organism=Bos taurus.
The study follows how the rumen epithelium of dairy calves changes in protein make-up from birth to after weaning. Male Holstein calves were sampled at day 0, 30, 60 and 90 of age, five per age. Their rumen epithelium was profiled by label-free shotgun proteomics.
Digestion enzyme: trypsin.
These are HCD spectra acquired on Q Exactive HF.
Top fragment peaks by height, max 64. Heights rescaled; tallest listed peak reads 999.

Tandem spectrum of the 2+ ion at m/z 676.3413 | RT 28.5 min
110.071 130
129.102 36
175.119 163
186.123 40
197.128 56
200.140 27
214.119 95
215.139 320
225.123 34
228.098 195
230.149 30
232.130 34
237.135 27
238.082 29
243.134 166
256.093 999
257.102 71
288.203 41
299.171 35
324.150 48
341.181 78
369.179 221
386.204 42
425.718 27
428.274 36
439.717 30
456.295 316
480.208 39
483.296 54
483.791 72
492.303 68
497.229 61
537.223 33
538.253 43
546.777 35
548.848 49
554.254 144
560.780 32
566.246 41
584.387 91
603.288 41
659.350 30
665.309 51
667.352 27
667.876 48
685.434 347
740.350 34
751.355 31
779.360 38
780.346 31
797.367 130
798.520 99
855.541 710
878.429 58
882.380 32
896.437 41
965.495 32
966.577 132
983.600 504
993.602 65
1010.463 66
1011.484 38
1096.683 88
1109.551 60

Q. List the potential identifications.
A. {"EIVNVGHSFHVN": "secure, 99%"}

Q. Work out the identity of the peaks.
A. 110.07: imm(H), 214.12: y2-H2O, 215.14: a2, 225.12: b2-H2O, 232.13: y2, 243.13: b2, 439.72: y8-H2O++, 497.23: y9-NH3++, 560.78: b10++, 603.29: y5, 740.35: y6, 779.36: y7-H2O, 780.35: y7-NH3, 797.37: y7, 878.43: y8-H2O, 896.44: y8, 965.50: b9-H2O, 1109.55: y10

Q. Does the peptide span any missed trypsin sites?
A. Count: 0.

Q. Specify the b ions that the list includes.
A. b2 and b10.